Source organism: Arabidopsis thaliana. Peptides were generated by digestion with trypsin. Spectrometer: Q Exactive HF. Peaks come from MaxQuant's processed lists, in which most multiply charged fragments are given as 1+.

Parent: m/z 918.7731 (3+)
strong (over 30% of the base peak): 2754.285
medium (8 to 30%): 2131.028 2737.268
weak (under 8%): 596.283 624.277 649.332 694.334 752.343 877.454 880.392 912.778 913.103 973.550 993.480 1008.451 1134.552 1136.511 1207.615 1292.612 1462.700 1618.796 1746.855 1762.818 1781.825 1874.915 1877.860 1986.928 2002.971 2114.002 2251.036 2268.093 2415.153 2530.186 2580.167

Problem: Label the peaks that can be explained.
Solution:
596.283: a5
624.277: b5
752.343: b6
877.454: y7
880.392: b7
912.778: parent-H2O³⁺
913.103: parent-NH3³⁺
993.480: y16-NH3²⁺
1008.451: b8
1134.552: y18²⁺
1136.511: b9
1292.612: b10
1462.700: y12
1618.796: y13
1746.855: y14
1762.818: b14
1874.915: y15
1877.860: b15
2002.971: y16
2114.002: y17-NH3
2131.028: y17
2268.093: y18
2415.153: y19
2530.186: y20
2580.167: b21
2754.285: parent

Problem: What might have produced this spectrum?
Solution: [Gln->pyro-Glu]-QLDFHQQQQRPPFEDQFGQLER (firm)

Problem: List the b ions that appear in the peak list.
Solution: b5, b6, b7, b8, b9, b10, b14, b15 and b21.

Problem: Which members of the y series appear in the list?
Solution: y7, y12, y13, y14, y15, y16, y17, y18, y19 and y20.